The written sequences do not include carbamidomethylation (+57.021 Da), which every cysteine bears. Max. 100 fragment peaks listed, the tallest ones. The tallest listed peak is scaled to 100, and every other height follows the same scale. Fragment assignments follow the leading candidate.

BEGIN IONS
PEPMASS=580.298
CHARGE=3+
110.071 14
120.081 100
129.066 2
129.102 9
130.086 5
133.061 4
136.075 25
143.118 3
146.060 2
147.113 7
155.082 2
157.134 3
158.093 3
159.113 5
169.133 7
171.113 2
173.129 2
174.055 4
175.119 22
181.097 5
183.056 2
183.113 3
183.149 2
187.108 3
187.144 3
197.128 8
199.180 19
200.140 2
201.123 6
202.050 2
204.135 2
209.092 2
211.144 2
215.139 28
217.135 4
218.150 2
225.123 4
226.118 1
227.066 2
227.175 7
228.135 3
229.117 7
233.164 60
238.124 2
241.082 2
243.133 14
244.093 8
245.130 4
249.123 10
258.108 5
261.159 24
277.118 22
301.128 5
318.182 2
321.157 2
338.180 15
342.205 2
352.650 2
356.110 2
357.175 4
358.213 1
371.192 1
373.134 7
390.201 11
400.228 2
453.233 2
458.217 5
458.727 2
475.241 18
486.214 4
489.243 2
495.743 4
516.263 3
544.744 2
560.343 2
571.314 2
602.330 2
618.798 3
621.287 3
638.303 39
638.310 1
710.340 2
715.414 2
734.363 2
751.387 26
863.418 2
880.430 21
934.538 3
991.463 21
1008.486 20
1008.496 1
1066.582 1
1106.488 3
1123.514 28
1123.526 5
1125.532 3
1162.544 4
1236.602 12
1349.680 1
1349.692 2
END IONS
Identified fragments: 175.12 y1+; 338.18 y2+; 475.24 y3+; 238.12 y3++; 638.30 y4+; 751.39 y5+; 880.43 y6+; 1008.49 y7+; 1123.51 y8+; 1236.60 y9+; 618.80 y9++; 1349.68 y10+; 261.16 b2+; 390.20 b3+; 158.09 y1-NH3+; 321.16 y2-NH3+; 458.22 y3-NH3+; 734.36 y5-NH3+; 991.46 y7-NH3+; 495.74 y7-H2O++; 1106.49 y8-NH3+; 233.16 a2+; 199.18 internal-LL-CO; 201.12 internal-LD-CO; 215.14 internal-EL-CO; 225.12 internal-EL-H2O; 227.18 internal-LL; 229.12 internal-LD; 243.13 internal-EL; 244.09 internal-DQ; 249.12 internal-FE-CO; 258.11 internal-QE; 277.12 internal-FE; 301.13 internal-YH; 357.18 internal-LDQ; 371.19 internal-QEI; 373.13 internal-DQE; 110.07 Imm-H; 120.08 Imm-F; 136.08 Imm-Y
Top candidate: LFELLDQEIYHYR, 99%
Molecular formula: C82H119N19O23
Calculated monoisotopic mass: 1737.8726 Da
Share of listed intensity explained: 79%
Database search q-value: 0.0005
Measured neutral mass: 1737.872 Da
Stretches of unproven order: L1-F2

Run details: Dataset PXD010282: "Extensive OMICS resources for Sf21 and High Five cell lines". The study's record names Spodoptera frugiperda and Trichoplusia ni. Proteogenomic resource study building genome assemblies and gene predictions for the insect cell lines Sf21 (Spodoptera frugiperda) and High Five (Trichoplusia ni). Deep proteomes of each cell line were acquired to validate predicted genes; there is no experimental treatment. The sample was digested using trypsin. The software merged each recognised isotope cluster into one peak at charge 1.